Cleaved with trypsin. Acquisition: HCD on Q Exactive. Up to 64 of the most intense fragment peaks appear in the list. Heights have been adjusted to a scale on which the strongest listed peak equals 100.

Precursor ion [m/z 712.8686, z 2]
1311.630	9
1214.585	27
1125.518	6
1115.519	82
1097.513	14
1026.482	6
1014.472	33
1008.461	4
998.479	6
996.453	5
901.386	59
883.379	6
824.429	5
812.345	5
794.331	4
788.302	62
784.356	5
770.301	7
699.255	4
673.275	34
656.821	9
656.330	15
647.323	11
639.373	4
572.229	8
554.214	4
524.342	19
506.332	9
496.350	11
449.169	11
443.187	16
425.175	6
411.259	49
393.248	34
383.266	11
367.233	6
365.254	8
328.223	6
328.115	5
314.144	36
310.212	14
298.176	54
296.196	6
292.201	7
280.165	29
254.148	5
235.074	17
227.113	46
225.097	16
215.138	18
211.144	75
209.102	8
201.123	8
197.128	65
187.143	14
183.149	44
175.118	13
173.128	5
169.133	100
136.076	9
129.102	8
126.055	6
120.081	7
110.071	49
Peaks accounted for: y2 (227.113); y3 (314.144); y4 (443.187); y5 (572.229); y6 (673.275); y7 (788.302); y8 (901.386); y9 (1014.472); y10 (1115.519); y11 (1214.585); y12 (1311.630); b2 (211.144); b3 (310.212); b4 (411.259); b5 (524.342); y2-H2O (209.102); y4-H2O (425.175); y5-H2O (554.214); y8-H2O (883.379); y9-H2O (996.453); y10-H2O (1097.513); y12-H2O^2 (647.323); b3-H2O (292.201); b4-H2O (393.248); b5-H2O (506.332); a2 (183.149); a4 (383.266); a5 (496.350); PV-CO internal (169.133); VT-CO internal (173.128); TL-CO internal (187.143); PV internal (197.128); VT internal (201.123); TL internal (215.138); SH internal (225.097); PVT-H2O internal (280.165); PVT internal (298.176); TLI internal (328.223); PVTLID internal (639.373); imm(H) (110.071)
Interpretation: IPVTLIDTEESHA
Chance of being right: 99%
Calculated mass: 1423.7195 Da | Precursor error: +2.2 ppm | Share of listed intensity explained: 86% | Backbone bonds with an ion: 11 of 12 | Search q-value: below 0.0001 | Precursor neutral mass: 1423.723 Da